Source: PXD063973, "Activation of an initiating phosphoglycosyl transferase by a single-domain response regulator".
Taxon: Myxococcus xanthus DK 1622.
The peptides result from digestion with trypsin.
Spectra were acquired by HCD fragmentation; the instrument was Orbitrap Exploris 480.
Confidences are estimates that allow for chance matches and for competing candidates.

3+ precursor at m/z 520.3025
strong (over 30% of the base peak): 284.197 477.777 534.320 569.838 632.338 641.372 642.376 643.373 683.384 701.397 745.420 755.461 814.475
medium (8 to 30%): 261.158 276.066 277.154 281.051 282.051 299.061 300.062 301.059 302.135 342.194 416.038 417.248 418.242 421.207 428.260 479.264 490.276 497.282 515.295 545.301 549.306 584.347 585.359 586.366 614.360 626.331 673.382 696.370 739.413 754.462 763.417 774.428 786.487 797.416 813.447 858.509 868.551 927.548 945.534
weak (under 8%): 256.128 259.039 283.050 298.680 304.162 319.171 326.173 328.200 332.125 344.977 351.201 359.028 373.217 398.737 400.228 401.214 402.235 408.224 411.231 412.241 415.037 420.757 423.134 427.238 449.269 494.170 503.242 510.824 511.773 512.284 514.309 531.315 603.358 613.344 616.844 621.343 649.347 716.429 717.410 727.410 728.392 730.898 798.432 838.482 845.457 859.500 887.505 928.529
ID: RTGLSVSLLSQIER - almost certain
Mods: none
Calculated monoisotopic mass: 1557.8839 Da
Error: +1.2 ppm
Intensity explained: 37%
Backbone bonds with an ion: 9 of 13
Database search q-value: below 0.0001
Protein's organism: Myxococcus xanthus
Fragment ions: 632.338 -> y5 | 642.376 -> y12-H2O++ | 814.475 -> b8 | 745.420 -> y6 | 701.397 -> b7 | 683.384 -> b7-H2O | 515.295 -> b5 | 545.301 -> y4 | 428.260 -> b4 | 342.194 -> b7-H2O++ | 614.360 -> b6 | 417.248 -> y3 | 586.366 -> a6 | 786.487 -> a8 | 858.509 -> y7 | 945.534 -> y8 | 497.282 -> b5-H2O | 927.548 -> b9 | 351.201 -> b7++ | 304.162 -> y2 | 373.217 -> y6++ | 398.737 -> b8-H2O++ | 728.392 -> y6-NH3 | 298.680 -> b6-H2O++ | 420.757 -> y7-H2O++ | 411.231 -> b4-NH3 | 727.410 -> y6-H2O
Another precursor seems to contribute: GPLGNLPAFR/2 at m/z 521.29, with 490.276 -> y4 | 603.358 -> y5 | 717.410 -> y6 | 774.428 -> y7